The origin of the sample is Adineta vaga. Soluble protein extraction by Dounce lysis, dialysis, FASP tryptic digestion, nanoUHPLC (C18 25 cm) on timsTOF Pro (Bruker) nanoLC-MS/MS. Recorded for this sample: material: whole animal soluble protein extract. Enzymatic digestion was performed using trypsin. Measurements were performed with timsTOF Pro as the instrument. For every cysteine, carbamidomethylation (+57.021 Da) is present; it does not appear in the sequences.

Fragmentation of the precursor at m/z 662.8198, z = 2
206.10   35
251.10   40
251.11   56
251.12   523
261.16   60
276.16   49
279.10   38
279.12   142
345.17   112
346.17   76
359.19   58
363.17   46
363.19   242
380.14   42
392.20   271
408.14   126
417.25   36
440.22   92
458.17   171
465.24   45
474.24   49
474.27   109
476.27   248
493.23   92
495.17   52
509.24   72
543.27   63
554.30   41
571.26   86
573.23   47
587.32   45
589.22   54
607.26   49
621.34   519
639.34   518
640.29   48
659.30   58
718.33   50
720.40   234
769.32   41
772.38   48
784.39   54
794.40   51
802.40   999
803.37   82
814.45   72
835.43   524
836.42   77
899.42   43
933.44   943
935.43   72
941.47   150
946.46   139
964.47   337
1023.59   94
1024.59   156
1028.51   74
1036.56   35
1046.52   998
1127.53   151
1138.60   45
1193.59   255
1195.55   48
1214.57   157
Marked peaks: 276.16 -> y_2 +EK | 363.19 -> y_3 +S | 476.27 -> y_4 +L | 639.34 -> y_5 +Y | 802.40 -> y_6 +Y | 933.44 -> y_7 +M | 1046.52 -> y_8 +L | 1193.59 -> y_9 +F | 279.12 -> b_2 +MF | 392.20 -> b_3 +L | 345.17 -> y_3-H2O | 784.39 -> y_6-H2O | 1028.51 -> y_8-H2O | 251.12 -> a_2 | 261.16 -> FL internal | 440.22 -> YYL internal | 458.17 -> MYY internal | 493.23 -> YLSE internal | 571.26 -> LMYY internal
Top candidate: MFLMYYLSEK
Match probability: 99%
Elemental formula: C63H93N11O16S2
Calculated monoisotopic mass: 1323.6243 Da
Error: +0.6 ppm
Matched intensity: 57%
Order taken from the database: E9-K10